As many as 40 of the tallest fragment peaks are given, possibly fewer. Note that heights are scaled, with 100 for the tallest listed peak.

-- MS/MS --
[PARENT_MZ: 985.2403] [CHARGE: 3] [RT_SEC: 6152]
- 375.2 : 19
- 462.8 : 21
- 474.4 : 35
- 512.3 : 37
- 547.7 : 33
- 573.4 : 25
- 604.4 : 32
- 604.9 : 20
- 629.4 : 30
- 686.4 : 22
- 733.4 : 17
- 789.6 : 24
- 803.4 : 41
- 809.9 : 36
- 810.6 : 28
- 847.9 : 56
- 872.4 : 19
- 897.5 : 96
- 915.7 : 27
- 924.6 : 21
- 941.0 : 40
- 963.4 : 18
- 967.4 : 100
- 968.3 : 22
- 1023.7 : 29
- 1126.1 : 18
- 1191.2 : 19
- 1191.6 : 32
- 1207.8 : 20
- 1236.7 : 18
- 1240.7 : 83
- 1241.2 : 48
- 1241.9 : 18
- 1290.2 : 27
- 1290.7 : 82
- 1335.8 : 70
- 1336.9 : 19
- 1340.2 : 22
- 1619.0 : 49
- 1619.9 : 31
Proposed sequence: [+304.2071]-NPLPVVVALQPVYDTQGTALVVVTR
How sure: probable
Other contenders: none found
Monoisotopic mass: 2952.6973 Da | Precursor mass error: +0.6 ppm | Matched intensity: 55% | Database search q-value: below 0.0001 | Protein's organism: Streptomyces formicae | Neutral mass: 2952.699 Da | Residues whose order the peaks leave open: N1-L3, P4-V6, A8-L9, P11-Y13, D14-Q16, G17-A19, T24-R25
Annotated peaks:
| m/z | ion |
|---|---|
| 375.2 | y3 |
| 462.8 | b6(2+) |
| 474.4 | y4 |
| 512.3 | b7(2+) |
| 573.4 | y5 |
| 629.4 | b3 |
| 686.4 | y6 |
| 809.9 | y15(2+) |
| 847.9 | b13(2+) |
| 915.7 | y9 |
| 924.6 | b6 |
| 1023.7 | b7 |
| 1191.6 | b20(2+) |
| 1207.8 | b9 |
| 1240.7 | b21(2+) |
| 1290.7 | b22(2+) |
| 1335.8 | b10 |
| 1336.9 | b10 13C |
| 1340.2 | b23(2+) |
| 1619.0 | y15 |
| 1619.9 | y15 13C |

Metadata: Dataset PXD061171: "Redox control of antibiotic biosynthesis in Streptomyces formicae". The sample analysed here came from Streptomyces formicae. The digesting enzyme was trypsin. Tandem mass spectra were obtained on Orbitrap Eclipse by means of CID fragmentation. Fragment m/z values are accurate only to about 0.5.